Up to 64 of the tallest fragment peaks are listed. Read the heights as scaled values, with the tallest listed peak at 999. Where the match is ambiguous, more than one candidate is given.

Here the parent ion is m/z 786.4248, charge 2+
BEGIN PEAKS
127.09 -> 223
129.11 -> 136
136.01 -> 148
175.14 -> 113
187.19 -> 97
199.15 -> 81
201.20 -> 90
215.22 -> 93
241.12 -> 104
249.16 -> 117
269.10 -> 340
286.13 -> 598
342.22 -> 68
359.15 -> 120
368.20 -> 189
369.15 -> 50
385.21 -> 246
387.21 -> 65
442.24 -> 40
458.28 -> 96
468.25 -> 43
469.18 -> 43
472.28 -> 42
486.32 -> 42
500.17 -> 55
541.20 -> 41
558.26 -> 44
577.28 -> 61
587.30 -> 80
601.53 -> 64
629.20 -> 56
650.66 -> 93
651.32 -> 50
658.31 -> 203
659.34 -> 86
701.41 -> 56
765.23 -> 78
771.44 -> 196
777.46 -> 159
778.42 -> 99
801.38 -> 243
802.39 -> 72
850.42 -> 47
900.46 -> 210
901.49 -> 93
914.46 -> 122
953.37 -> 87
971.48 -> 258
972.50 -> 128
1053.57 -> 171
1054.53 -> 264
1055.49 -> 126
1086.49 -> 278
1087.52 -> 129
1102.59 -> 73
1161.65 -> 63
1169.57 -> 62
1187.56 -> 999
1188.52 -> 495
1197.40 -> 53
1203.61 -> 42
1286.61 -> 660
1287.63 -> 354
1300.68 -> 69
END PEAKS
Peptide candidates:
#1 (carb)-NKVTDAEIAEVLAR [55%]
#2 NK(carb)VTDAEIAEVLAR [35%]
Explained peaks (first sequence):
- 175.14: y1 +R
- 359.15: y3 +LA
- 458.28: y4 +V
- 587.30: y5 +E
- 658.31: y6 +A
- 771.44: y7 +I
- 900.46: y8 +E
- 971.48: y9 +A
- 1086.49: y10 +D
- 1187.56: y11 +T
- 1286.61: y12 +V
- 286.13: b2 +(carb)-NK
- 385.21: b3 +V
- 801.38: b7
- 914.46: b8 +I
- 342.22: y3-17
- 1169.57: y11-18
- 269.10: b2-17
- 368.20: b3-17
- 468.25: b4-18
- 777.46: prec-18^2
- 369.15: b3-17 13C
- 659.34: y6 13C
- 802.39: b7 13C
- 901.49: y8 13C
- 972.50: y9 13C
- 1087.52: y10 13C
- 1188.52: y11 13C
- 1287.63: y12 13C

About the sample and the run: The protease used was trypsin. The instrument in this experiment was Orbitrap Fusion; ions were fragmented by HCD. The fragment scans are low resolution (about ±0.5 m/z).